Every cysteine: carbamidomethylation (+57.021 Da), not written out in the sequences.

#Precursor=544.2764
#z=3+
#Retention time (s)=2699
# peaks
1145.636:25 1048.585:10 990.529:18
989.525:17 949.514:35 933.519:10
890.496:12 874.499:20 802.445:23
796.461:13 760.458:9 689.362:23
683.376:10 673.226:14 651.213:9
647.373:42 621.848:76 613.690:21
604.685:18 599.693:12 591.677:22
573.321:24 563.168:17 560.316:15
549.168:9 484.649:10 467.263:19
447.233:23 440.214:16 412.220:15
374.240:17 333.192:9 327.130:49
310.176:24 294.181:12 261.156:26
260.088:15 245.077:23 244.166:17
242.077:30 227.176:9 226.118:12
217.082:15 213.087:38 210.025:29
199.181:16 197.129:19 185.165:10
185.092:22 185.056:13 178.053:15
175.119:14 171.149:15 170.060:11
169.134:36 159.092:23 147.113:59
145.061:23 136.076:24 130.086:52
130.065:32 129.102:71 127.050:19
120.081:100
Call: GSDEPPVFLEIHYK
P(correct): 99%
Modifications: none | Molecular formula: C76H111N17O23 | Theoretical neutral mass: 1629.8039 Da | Precursor mass error: +2.1 ppm | Share of listed intensity explained: 53% | Source protein: Cytosol aminopeptidase (LAP3, P28838) | Position in protein: 254-267 | Species: Homo sapiens | Neutral mass: 1629.807 Da | Residues the ladder does not order: G1-S2
Matched peaks: imm. F = 120.081, b2-H2O = 127.050, y1-H2O = 129.102, y1-NH3 = 130.086, imm. Y = 136.076, b2 = 145.061, y1 = 147.113, int(PV-CO) = 169.134, int(PV) = 197.129, int(DE-CO) = 217.082, b3-H2O = 242.077, int(DE) = 245.077, b3 = 260.088, int(PPV) = 294.181, y2 = 310.176, y3 = 447.233, y4 = 560.316, y9^2 = 573.321, y10^2 = 621.848, int(PPVFLE) = 683.376, y5 = 689.362, y6 = 802.445, y7 = 949.514, y8 = 1048.585, y9 = 1145.636

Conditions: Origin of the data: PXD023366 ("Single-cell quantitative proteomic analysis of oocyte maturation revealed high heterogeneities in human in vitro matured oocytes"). The biological source of the sample is Homo sapiens. Experimental condition: material: oocyte (single cell); time: metaphase II; treatment: in vivo maturation. Protein cleavage by trypsin. The instrument in this experiment was Q Exactive HF; ions were fragmented by HCD.